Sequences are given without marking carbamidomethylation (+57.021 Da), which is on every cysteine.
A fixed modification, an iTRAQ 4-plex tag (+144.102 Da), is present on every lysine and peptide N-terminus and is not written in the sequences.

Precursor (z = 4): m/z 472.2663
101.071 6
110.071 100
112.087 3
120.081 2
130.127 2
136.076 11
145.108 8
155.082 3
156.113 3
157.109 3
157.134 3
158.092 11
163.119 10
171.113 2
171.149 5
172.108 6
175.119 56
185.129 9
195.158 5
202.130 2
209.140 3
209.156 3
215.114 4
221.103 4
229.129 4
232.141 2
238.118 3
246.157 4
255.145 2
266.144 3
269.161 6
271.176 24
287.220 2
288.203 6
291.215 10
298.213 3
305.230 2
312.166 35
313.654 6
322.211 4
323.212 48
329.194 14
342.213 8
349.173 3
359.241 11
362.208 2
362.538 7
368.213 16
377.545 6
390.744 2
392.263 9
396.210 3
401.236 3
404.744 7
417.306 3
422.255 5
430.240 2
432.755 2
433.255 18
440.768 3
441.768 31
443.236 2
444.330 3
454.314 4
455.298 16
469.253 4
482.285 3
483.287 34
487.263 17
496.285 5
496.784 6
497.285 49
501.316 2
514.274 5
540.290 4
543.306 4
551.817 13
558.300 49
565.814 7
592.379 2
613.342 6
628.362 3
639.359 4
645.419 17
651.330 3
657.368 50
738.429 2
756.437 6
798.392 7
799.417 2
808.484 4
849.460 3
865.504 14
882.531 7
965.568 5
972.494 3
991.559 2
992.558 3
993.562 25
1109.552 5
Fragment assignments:
y1: 175.12
y2: 232.14
y3: 329.19
y4: 430.24
y5: 487.26
y6: 558.30
y7: 657.37
y8: 756.44
b1: 417.31
b1++: 209.16
b3: 645.42
b3++: 323.21
b4: 808.48
b4++: 404.74
b5: 865.50
b5++: 433.26
b6: 993.56
b6++: 497.29
b7++: 565.81
b7+++: 377.55
y1-H2O: 157.11
y1-NH3: 158.09
y2-NH3: 215.11
y3-NH3: 312.17
y5-H2O: 469.25
y6-H2O: 540.29
y7-H2O: 639.36
y8-H2O: 738.43
a6: 965.57
int. PG: 155.08
int. VA: 171.11
immonium Q: 101.07
immonium H: 110.07
immonium R-NH3: 112.09
immonium Y: 136.08
cleaved tag: 145.11
Match: KLDYGQHVVAGTPGR
How sure: confident
Formula: C78[13C]6H136N24[15N]2O23
Calculated mass: 1885.0414 Da
Bonds covered: 13 of 14
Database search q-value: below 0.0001
Neutral mass: 1885.036 Da

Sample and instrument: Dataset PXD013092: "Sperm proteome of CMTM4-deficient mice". This one is from Mus musculus. Conditions of this sample: material: sperm; itraq mix: Cmtm4 knockout and wild type. Digestion: trypsin. Instrument for these spectra: Q Exactive.